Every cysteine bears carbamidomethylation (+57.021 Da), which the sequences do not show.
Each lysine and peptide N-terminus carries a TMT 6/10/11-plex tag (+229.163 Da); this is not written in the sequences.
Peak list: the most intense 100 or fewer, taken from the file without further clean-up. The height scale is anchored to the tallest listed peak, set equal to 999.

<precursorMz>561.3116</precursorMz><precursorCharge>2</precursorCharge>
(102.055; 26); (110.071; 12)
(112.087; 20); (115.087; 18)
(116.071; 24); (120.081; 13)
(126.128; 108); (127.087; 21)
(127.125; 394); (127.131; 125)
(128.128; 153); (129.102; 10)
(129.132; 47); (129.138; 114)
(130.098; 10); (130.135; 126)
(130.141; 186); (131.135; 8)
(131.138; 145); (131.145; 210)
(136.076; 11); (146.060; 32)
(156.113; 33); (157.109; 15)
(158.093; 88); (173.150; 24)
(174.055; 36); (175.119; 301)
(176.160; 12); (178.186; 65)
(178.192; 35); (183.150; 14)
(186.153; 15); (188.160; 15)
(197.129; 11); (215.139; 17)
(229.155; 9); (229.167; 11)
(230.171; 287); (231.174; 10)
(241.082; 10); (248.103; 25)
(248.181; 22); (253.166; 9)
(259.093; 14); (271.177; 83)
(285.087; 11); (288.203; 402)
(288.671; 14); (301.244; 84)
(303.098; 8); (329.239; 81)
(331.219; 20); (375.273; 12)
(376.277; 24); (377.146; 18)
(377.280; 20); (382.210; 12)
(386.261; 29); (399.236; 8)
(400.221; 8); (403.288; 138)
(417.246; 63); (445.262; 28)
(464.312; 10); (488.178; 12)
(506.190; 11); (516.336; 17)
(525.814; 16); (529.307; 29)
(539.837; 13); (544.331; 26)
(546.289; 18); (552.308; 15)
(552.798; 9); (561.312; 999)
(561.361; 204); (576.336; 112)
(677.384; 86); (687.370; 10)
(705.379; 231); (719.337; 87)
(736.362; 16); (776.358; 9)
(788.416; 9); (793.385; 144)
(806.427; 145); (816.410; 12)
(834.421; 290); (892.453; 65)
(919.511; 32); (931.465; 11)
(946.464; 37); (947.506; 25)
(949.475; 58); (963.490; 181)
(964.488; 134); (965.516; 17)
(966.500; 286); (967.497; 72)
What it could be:
#1 VGW[Trp->Kynurenin]EELR - 90%
Modified residues: oxidation to kynurenine on W3
Chemical formula: C47[13C]4H81N12[15N]O15
Monoisotopic mass: 1120.6080 Da
Error: +0.6 ppm
Matched intensity: 73%
Cleavages seen: 6 of 6
From protein: Reticulocalbin-3 (RCN3, Q96D15)
Residues: 133-139
Measured neutral mass: 1120.609 Da
Ion assignments:
* 561.312 = parent^2
* 288.203 = y_2
* 127.125 = reporter
* 175.119 = y_1
* 834.421 = b_5
* 230.171 = intact tag
* 705.379 = b_4
* 131.145 = reporter
* 130.141 = reporter
* 128.128 = reporter
* 806.427 = a_5
* 131.138 = reporter
* 793.385 = y_6
* 130.135 = reporter
* 127.131 = reporter
* 129.138 = reporter
* 576.336 = b_3
* 126.128 = reporter
* 158.093 = y_1-17
* 719.337 = y_5-17
* 677.384 = a_4
* 301.244 = a_1
* 271.177 = y_2-17
* 329.239 = b_1
* 417.246 = y_3
* 129.132 = reporter
* 919.511 = a_6
* 386.261 = b_2
* 102.055 = E immonium
* 248.103 = internal GW[Trp->Kynurenin]
* 947.506 = b_6
* 112.087 = R-17 immonium
* 377.146 = internal GW[Trp->Kynurenin]E
* 546.289 = y_4
* 736.362 = y_5
* 157.109 = y_1-18
* 552.308 = parent-18^2
* 259.093 = internal EE
* 816.410 = b_5-18
* 506.190 = internal GW[Trp->Kynurenin]EE
* 231.174 = intact tag+i
* 241.082 = internal EE-18
* 687.370 = b_4-18
* 552.798 = parent-17^2
* 776.358 = y_6-17
* 131.135 = reporter
* 399.236 = y_3-18
* 400.221 = y_3-17

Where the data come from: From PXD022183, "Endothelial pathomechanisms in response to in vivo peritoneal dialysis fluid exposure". In terms of species, the sample is from Homo sapiens. Micro-dissected arteriolar rings lysed in urea/thiourea/CHAPS buffer, FASP tryptic digestion, TMT 10-plex labelling, pooled, high-pH reverse-phase offline fractionation, low-pH nano-LC-MS/MS with data-dependent top-15 HCD on Orbitrap. Peptides were generated by digestion with trypsin. The peptide ions were fragmented by HCD; the mass spectrometer was Q Exactive.